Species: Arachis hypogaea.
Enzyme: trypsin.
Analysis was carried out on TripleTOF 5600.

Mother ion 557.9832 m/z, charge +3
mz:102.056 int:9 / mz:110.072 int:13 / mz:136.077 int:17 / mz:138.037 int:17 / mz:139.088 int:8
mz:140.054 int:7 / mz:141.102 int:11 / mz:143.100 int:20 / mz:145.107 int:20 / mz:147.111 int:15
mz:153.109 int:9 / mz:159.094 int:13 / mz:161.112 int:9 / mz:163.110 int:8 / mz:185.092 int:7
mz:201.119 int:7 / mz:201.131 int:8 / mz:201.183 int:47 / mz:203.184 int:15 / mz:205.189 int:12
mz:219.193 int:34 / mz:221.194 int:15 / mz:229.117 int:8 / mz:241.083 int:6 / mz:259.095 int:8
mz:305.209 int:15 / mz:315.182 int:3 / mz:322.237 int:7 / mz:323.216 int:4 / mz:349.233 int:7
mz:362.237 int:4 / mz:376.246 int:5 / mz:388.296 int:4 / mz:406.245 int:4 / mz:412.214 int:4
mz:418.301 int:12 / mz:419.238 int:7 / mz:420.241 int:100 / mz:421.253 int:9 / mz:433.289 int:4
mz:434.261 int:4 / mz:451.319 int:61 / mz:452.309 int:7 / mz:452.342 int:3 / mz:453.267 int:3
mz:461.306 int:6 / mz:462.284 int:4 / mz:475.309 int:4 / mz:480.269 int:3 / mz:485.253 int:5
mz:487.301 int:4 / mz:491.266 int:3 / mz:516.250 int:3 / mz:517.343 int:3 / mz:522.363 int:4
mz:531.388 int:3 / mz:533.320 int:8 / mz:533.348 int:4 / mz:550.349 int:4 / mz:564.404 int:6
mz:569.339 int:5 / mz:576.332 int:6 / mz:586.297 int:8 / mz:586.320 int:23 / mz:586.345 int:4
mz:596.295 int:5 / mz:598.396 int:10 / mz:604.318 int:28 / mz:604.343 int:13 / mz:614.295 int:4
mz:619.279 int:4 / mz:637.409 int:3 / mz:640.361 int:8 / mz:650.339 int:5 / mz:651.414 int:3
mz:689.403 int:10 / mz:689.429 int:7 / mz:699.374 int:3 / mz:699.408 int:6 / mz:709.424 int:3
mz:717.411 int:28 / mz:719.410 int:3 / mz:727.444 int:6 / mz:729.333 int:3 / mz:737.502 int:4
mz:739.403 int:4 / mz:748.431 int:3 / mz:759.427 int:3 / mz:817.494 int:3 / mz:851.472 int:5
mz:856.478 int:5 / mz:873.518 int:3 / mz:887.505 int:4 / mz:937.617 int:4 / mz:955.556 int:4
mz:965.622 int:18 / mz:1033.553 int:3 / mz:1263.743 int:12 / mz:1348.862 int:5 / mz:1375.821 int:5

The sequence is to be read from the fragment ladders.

For precursor m/z 557.9832 and charge 3+: neutral mass 1670.928 Da.

From the C-terminus, the y series, with water plus one proton (19.018) as its origin:
y1 451.319: +432.301 = K(+304.21)
y2 598.396: +147.077 = F
y4 856.478: +258.082 = tentatively E + E
y5 955.556: +99.078 = V
Taking the last y ion from MH+ leaves 716.38 = an unassigned stretch

Reading from the N-terminal end, the b series starts at a proton (1.007):
b1 420.241: +419.234 = D with the terminal +304.21
b3 604.318: +184.077 = a gap that could be P + S
b4 717.411: +113.093 = L/I

Result: [iTRAQ8plex]-D(184.077 Da)LV(258.082 Da)FK[iTRAQ8plex], incomplete where a mass is shown. Each L may be isoleucine.

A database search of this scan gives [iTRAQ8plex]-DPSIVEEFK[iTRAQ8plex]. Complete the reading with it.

184.077 = PS (calculated 184.085)
258.082 = EE (calculated 258.085)
The peptide's calculated mass is 1670.934 Da.

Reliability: 99%
Explained peaks:
451.32,y1
598.40,y2
856.48,y4
955.56,y5
420.24,b1
604.32,b3
717.41,b4
709.42,y3-H2O
586.32,b3-H2O
699.41,b4-H2O
576.33,a3
102.06,Imm-E